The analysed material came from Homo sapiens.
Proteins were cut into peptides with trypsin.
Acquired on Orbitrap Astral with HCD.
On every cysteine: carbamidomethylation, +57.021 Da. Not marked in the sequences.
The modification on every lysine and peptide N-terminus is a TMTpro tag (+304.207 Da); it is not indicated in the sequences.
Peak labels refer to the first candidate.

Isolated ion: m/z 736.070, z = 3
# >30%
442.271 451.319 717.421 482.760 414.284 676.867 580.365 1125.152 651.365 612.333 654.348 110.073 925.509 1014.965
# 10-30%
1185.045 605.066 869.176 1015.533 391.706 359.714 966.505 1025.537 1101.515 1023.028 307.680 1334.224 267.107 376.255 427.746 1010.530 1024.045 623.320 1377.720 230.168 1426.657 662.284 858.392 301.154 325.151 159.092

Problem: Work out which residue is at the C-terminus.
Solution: K (lysine).

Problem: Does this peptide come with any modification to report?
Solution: None.

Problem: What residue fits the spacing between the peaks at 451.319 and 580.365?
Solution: That is a gap of 129.046, so it matches glutamate (E) (residue mass 129.043).

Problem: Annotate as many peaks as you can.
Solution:
m/z 442.271: b1
m/z 451.319: y1
m/z 717.421: y3
m/z 482.760: b6-H2O(2+)
m/z 414.284: a1
m/z 676.867: b9(2+)
m/z 580.365: y2
m/z 654.348: b3
m/z 110.073: Imm-H
m/z 925.509: y5
m/z 391.706: b4(2+)
m/z 267.107: internal HE
m/z 427.746: y4(2+)
m/z 159.092: Imm-W

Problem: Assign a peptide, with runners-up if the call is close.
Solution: HPDQVTLWAHHEK
Estimated confidence: 99%